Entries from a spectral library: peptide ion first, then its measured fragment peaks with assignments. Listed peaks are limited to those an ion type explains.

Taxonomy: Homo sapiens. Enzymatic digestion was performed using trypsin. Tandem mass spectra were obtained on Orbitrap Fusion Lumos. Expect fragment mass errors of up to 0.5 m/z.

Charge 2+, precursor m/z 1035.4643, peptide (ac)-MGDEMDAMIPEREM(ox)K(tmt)
* 376.27	7.17 y1
* 790.57	4.97 y4-H2O
* 792.36	11.21 b7
* 808.49	100.00 y4
* 863.02	7.30 y12²⁺
* 905.49	5.10 b8-H2O
* 923.46	37.43 b8
* 924.27	2.40 b8 isotope
* 1262.48	2.60 b11
Estimated probability: 0.85